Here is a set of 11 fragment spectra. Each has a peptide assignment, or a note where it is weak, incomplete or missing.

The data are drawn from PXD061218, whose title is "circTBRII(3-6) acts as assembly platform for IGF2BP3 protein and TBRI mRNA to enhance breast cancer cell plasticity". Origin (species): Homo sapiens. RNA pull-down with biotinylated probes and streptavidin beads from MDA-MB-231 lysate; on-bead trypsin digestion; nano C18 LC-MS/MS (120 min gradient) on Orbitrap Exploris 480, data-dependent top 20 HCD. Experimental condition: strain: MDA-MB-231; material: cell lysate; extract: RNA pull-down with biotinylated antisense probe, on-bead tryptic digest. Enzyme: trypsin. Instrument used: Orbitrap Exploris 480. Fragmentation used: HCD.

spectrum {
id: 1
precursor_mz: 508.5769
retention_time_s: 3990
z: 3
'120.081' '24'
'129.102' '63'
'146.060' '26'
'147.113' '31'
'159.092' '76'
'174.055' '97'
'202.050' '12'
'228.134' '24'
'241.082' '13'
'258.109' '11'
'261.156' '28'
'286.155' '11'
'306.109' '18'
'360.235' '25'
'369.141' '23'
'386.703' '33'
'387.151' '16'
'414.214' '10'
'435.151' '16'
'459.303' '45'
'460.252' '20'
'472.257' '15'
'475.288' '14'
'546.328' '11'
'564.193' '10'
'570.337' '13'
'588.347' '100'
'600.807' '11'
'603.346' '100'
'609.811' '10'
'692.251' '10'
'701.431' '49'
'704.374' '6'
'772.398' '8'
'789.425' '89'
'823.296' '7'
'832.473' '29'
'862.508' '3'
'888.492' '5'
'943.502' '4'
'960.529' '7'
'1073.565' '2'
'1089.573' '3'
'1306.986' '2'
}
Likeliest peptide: SW(+31.99)EEQMIEVGRK, probability 0.90
Marked peaks: y1-H2O = 129.10, y1 = 147.11, immonium W = 159.09, int. EQ = 258.11, b2 = 306.11, y3 = 360.24, int. EEQ-H2O = 369.14, int. EEQ = 387.15, b3 = 435.15, y4 = 459.30, y8-NH3++ = 472.26, b4 = 564.19, y5-H2O = 570.34, y5 = 588.35, y10-H2O++ = 600.81, y10++ = 609.81, b5 = 692.25, y6 = 701.43, b6 = 823.30, y7 = 832.47, y8-NH3 = 943.50, y8 = 960.53, y9 = 1089.57

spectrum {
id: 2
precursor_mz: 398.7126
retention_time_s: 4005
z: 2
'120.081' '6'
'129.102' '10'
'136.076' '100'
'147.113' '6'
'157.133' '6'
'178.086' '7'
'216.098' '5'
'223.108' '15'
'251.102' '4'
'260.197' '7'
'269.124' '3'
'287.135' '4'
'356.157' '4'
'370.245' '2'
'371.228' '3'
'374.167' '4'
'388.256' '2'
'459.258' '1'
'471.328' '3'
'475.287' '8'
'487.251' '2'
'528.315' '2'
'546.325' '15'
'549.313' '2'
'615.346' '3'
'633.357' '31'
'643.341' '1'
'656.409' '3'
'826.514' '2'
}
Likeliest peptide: YSASQLK, probability 0.99
Marked peaks: y1-H2O = 129.10, immonium Y = 136.08, y1 = 147.11, int. SQ = 216.10, a2 = 223.11, b2 = 251.10, y2 = 260.20, int. ASQ-H2O = 269.12, int. ASQ = 287.14, y3-H2O = 370.25, y3-NH3 = 371.23, int. SASQ = 374.17, y3 = 388.26, y4 = 475.29, y5-H2O = 528.32, y5 = 546.33, y6-H2O = 615.35, y6 = 633.36

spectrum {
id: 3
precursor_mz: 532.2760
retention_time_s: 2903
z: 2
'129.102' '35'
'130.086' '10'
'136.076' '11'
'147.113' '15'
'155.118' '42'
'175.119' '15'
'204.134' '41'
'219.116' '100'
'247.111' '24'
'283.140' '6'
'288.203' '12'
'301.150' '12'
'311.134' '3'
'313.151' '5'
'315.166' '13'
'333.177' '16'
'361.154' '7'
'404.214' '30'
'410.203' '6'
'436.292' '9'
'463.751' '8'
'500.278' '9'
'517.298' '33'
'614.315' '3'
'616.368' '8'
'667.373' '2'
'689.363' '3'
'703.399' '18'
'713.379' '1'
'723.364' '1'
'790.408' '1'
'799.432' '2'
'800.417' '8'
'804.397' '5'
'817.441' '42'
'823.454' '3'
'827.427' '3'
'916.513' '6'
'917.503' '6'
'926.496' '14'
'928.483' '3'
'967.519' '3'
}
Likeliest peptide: M(+15.99)VNSVLAEGK, probability 0.99
Marked peaks: y1-H2O = 129.10, y1-NH3 = 130.09, y1 = 147.11, y2 = 204.13, a2 = 219.12, b2 = 247.11, int. VNS-H2O = 283.14, int. VNS = 301.15, y3-H2O = 315.17, y3 = 333.18, b3 = 361.15, y4 = 404.21, precursor-CH4SO++ = 500.28, y5 = 517.30, y6 = 616.37, y7 = 703.40, y8-H2O = 799.43, y8-NH3 = 800.42, y8 = 817.44, y9 = 916.51

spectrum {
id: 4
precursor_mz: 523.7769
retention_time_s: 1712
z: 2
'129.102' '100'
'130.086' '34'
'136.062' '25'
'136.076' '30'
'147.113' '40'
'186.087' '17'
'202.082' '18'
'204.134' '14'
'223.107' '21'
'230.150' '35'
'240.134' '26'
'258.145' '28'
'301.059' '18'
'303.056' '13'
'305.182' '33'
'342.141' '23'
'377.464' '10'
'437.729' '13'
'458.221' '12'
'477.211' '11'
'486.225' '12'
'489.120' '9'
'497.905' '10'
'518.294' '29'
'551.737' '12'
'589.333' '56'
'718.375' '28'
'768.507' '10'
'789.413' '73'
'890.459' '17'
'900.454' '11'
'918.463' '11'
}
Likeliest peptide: (+27.99)-KTAEAGGVTGK, probability 0.65 / K(+27.99)TAEAGGVTGK, probability 0.15 / KT(+27.99)AEAGGVTGK, probability 0.10
Marked peaks for the leading candidate: a1 = 129.10, y1-NH3 = 130.09, y1 = 147.11, int. AGG = 186.09, y2 = 204.13, a2 = 230.15, b2-H2O = 240.13, b2 = 258.15, y3 = 305.18, b4 = 458.22, y6 = 518.29, y7 = 589.33, y8 = 718.38, y9 = 789.41, y10 = 890.46

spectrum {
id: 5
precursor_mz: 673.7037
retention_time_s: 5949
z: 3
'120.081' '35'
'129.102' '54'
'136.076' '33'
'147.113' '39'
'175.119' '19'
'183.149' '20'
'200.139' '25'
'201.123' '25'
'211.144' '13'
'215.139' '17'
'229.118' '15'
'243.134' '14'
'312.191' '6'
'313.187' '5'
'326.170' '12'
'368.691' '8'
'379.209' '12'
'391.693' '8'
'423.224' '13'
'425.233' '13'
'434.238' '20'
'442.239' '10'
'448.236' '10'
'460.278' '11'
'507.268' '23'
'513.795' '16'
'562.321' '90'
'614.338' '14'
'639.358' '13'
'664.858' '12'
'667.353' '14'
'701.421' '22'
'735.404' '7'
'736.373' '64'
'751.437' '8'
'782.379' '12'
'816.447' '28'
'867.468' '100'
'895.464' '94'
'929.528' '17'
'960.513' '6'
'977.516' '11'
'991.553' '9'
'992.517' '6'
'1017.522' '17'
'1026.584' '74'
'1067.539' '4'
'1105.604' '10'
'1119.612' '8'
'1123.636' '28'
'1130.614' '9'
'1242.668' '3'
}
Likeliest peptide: MM(+15.99)PRHLLPHSGITSLRR at M+1, probability 0.35 / M(+15.99)MPRHLLPHSGITSLRR at M+1, probability 0.30
Marked peaks for the leading candidate: y1 = 175.12, b6++ = 391.69, b7++ = 448.24, y9++ = 513.80, y10++ = 562.32, b6 = 782.38, a7 = 867.47, b7 = 895.46, b8 = 992.52, y9 = 1026.58, y10 = 1123.64

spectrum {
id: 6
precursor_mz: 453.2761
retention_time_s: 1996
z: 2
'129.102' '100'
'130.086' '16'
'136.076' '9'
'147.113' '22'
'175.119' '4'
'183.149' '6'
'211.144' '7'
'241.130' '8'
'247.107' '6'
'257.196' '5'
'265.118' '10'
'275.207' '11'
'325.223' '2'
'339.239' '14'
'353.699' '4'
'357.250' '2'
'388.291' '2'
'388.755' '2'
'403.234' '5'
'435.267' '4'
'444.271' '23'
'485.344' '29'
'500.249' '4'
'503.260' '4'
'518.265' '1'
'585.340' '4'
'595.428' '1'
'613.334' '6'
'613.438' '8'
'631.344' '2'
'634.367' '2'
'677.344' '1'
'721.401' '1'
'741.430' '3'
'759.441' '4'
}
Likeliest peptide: EYKPIKK, probability 0.99
Marked peaks: y1-H2O = 129.10, y1-NH3 = 130.09, immonium Y = 136.08, y1 = 147.11, int. PI-CO = 183.15, int. PI = 211.14, y2-H2O = 257.20, a2 = 265.12, y2 = 275.21, int. KPI = 339.24, y3 = 388.29, y6++ = 388.76, precursor-H2O++ = 444.27, y4 = 485.34, b4-H2O = 500.25, b4 = 518.27, b5-H2O = 613.33, y5 = 613.44, b5 = 631.34, b6-H2O = 741.43, b6 = 759.44

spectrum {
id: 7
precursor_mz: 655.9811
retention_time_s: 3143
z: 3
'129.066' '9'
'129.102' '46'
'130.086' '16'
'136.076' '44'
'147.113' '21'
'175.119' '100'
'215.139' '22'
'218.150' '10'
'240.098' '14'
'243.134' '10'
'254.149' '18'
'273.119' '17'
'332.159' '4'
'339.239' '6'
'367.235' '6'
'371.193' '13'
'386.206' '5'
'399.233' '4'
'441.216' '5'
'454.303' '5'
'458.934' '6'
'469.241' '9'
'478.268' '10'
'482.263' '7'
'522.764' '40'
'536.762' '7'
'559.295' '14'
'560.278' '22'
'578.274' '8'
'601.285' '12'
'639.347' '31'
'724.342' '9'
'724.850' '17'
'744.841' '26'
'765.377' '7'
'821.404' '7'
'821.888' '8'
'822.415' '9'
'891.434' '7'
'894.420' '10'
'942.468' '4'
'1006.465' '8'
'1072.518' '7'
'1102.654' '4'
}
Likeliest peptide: LREPLD(-18.01)GDGHESAEPYAK, probability 0.20 / LREPLDGD(-18.01)GHESAEPYAK, probability 0.20
Marked peaks for the leading candidate: y1-H2O = 129.10, y1-NH3 = 130.09, immonium Y = 136.08, y1 = 147.11, y2 = 218.15, int. PYA = 332.16, b3 = 399.23, y4 = 478.27, b10++ = 536.76, b11++ = 601.29, b14++ = 744.84, y7 = 765.38, y8 = 894.42, b10 = 1072.52

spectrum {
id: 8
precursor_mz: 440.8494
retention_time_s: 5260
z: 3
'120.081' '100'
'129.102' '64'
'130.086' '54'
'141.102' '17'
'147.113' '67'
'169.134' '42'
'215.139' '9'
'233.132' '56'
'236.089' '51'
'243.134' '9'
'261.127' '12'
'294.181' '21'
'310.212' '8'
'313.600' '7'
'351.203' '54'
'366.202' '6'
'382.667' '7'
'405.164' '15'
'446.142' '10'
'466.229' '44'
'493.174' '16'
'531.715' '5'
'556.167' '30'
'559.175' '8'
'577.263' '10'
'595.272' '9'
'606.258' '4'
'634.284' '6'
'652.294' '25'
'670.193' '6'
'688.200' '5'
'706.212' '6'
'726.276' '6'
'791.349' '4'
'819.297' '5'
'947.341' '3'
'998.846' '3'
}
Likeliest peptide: M(+15.99)ILELGEDGFK + an iron(III) ion in place of three protons (+52.911 Da) (site open), probability 0.90
Marked peaks: immonium F = 120.08, y1-H2O = 129.10, y1-NH3 = 130.09, y1 = 147.11, a2 = 233.13, b2 = 261.13, y2 = 294.18, b3-CH4SO = 310.21, y3 = 351.20, y4 = 466.23, b4 = 556.17, y5-H2O = 577.26, y5 = 595.27, y6-H2O = 634.28, y6 = 652.29, b6 = 726.28, y8 = 947.34

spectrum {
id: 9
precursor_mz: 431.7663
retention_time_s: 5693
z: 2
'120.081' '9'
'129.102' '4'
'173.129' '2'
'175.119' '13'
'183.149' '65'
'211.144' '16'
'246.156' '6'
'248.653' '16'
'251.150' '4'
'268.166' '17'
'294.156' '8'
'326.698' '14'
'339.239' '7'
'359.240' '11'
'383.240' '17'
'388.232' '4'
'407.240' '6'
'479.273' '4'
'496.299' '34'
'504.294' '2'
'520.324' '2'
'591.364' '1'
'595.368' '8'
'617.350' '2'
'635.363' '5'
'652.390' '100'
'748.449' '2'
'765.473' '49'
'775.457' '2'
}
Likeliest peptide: PLGVHLAR, probability 0.99
Marked peaks: y1 = 175.12, a2 = 183.15, b2 = 211.14, y2 = 246.16, y4++ = 248.65, int. HL = 251.15, b3 = 268.17, int. GVH = 294.16, y6++ = 326.70, y3 = 359.24, y7++ = 383.24, int. LGVH = 407.24, y4-NH3 = 479.27, y4 = 496.30, b5 = 504.29, y5 = 595.37, y6-NH3 = 635.36, y6 = 652.39, y7-NH3 = 748.45, y7 = 765.47

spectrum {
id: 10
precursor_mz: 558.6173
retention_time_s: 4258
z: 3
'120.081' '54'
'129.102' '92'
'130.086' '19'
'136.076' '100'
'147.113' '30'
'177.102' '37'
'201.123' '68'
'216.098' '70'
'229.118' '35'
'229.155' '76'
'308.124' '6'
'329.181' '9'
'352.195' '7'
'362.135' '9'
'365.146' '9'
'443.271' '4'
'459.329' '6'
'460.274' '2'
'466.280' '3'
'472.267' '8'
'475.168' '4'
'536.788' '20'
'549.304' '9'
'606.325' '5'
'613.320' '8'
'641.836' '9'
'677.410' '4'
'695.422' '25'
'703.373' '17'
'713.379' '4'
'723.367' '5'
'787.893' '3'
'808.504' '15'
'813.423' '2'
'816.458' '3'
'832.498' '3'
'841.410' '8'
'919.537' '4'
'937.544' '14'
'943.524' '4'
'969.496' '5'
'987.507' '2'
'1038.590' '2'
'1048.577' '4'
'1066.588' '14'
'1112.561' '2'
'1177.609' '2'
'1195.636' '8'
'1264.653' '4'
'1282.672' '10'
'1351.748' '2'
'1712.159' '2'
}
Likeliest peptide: VEYSEEELKTHIS(-18.01)K, probability 0.70 / VEYSEEELKT(-18.01)HISK, probability 0.15
Marked peaks for the leading candidate: y1-H2O = 129.10, y1-NH3 = 130.09, immonium Y = 136.08, y1 = 147.11, a2 = 201.12, b2 = 229.12, y8-H2O++ = 460.27, y4 = 466.28, int. SEEE = 475.17, y11++ = 641.84, y6-H2O = 677.41, y6 = 695.42, y12++ = 723.37, y13++ = 787.89, y7 = 808.50, y8-H2O = 919.54, y8 = 937.54, y9-H2O = 1048.58, y9 = 1066.59, y10-H2O = 1177.61, y10 = 1195.64, y11-H2O = 1264.65, y11 = 1282.67

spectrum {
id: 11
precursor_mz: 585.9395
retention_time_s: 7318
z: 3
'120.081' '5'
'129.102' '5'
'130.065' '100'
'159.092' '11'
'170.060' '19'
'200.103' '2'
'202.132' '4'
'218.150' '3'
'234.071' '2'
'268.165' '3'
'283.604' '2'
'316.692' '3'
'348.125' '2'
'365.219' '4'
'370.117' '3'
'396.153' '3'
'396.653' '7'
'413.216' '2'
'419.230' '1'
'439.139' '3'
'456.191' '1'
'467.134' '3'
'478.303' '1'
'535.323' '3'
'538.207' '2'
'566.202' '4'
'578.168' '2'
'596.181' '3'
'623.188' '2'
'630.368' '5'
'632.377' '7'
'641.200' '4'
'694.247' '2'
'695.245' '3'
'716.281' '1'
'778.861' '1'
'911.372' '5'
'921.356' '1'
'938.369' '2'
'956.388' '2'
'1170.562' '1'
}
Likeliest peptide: AAGVNVEPFWPGLFAK and an iron(III) ion in place of three protons (+52.911 Da), position not fixed by the fragments, probability 0.90
Marked peaks: immonium F = 120.08, y1-H2O = 129.10, immonium W = 159.09, b3 = 200.10, y2 = 218.15, y5++ = 268.17, y6++ = 316.69, y3 = 365.22, b5 = 413.22, y4 = 478.30, y5 = 535.32, y6 = 632.38, y13++ = 778.86